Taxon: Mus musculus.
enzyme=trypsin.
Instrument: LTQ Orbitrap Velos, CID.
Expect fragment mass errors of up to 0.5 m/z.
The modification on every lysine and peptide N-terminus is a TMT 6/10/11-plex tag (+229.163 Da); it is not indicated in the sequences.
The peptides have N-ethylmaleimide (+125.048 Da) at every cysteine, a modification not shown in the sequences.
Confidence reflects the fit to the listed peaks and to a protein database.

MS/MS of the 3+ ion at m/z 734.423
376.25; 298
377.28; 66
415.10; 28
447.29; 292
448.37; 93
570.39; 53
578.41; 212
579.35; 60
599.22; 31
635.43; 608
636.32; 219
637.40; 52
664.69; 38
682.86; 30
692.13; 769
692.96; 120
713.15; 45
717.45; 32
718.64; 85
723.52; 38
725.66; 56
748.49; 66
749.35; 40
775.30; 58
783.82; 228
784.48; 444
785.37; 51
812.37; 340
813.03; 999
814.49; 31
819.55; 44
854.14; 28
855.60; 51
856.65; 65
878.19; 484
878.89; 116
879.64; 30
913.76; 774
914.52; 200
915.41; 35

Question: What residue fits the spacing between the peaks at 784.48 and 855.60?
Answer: Subtraction gives 71.12, which matches the residue mass of alanine (A) (71.04).

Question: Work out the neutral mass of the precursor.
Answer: 2200.247 Da, obtained as 3 × (m/z − 1.00728).

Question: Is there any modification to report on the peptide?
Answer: Modifications to report: none.

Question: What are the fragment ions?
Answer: y1 +K = 376.25, y2 +A = 447.29, y3 +M = 578.41, y5 +LG = 748.49, y6 +A = 819.55, b4 = 570.39, b6 +TL = 784.48, b7 +A = 855.60, b11++ = 692.13, b13++ +AL = 783.82, b14++ +G = 812.37, b15++ +M = 878.19, b16++ +A = 913.76, b11-H2O++ = 682.86, b12-H2O++ = 718.64, y4 or b10++ = 635.43, y1 isotope = 377.28, y2 isotope = 448.37, y3 isotope = 579.35, y5 isotope = 749.35, b6 isotope = 785.37

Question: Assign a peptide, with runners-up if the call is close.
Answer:
  VLGATLAGCELALGMAK: almost certain

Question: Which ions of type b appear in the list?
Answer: b4, b6, b7, b11, b13, b14, b15 and b16.

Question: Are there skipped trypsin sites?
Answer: No, none.

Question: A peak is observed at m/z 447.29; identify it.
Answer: You are looking at y2 at m/z 447.29, which corresponds to the last 2 residues (AK), charge 1+.

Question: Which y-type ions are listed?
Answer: y1, y2, y3, y5 and y6.